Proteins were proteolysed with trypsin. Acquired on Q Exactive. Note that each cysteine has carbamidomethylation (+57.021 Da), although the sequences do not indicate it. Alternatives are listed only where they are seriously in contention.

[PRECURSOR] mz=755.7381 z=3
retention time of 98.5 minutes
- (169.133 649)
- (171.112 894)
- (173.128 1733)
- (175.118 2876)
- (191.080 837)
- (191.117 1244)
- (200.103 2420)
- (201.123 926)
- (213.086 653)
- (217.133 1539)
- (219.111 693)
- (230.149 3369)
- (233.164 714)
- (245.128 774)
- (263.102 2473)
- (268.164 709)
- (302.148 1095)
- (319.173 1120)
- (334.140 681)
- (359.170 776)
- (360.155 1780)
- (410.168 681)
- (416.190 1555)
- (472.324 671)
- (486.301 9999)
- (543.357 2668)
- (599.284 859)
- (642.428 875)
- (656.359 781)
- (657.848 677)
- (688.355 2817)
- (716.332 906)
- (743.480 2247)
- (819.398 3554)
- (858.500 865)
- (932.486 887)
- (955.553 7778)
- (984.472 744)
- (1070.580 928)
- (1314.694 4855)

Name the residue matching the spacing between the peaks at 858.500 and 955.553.
The spacing comes out at 97.053. That corresponds to proline (P), residue mass 97.053.

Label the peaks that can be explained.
{"y1+": 175.118, "y4+": 472.324, "y5+": 543.357, "y6+": 642.428, "y7+": 743.480, "y8+": 858.500, "y9+": 955.553, "y10+": 1070.580, "y12+": 1314.694, "y12++": 657.848, "b3+": 200.103, "int. AFD": 334.140, "int. PFD": 360.155, "int. FDF": 410.168}

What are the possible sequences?
AGAFDFITKPFDPDTVAVVVR (90%)

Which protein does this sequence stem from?
Acetoacetate metabolism regulatory protein AtoC (atoC, A0A0K2GCK2), residues 96 to 116.

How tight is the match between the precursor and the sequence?
By calculation the m/z is 755.7353, which means an error of +3.7 ppm.

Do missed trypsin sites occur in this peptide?
Count: 0.